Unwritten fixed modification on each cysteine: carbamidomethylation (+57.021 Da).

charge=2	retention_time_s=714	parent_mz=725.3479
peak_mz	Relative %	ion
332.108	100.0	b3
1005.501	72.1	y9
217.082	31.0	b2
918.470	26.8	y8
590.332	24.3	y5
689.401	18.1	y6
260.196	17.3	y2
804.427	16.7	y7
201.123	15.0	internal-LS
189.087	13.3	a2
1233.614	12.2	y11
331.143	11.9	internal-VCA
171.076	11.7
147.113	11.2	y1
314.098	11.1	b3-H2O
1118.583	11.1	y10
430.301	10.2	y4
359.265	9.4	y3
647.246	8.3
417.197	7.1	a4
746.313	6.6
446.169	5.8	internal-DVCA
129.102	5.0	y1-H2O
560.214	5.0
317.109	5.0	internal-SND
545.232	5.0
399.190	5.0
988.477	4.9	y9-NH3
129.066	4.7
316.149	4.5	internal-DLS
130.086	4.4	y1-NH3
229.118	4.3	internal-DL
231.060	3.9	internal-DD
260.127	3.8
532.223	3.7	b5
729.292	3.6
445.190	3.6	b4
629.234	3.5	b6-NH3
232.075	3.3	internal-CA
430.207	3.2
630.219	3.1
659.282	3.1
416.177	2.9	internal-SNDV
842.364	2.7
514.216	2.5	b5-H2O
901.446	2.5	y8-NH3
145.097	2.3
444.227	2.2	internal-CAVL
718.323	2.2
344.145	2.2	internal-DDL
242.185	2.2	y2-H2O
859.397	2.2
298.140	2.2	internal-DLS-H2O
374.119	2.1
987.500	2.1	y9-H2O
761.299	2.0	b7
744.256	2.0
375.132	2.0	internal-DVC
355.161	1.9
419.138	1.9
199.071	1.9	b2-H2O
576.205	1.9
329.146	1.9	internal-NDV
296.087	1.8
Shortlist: {"TDDLSNDVCAVLK": 0.99}
Modifications: only the fixed ones | Elemental formula: C59H100N16O24S | Calculated monoisotopic mass: 1448.6817 Da | Mass error: -0.3 ppm | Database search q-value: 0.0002 | Precursor neutral mass: 1448.681 Da | Order taken from the database: T1-D2

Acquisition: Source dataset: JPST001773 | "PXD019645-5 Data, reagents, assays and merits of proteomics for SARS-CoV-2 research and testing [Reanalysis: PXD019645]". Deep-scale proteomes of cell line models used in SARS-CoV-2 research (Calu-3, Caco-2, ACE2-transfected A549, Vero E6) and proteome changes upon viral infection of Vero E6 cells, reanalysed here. Protease used: trypsin. Source instrument: Orbitrap Fusion Lumos.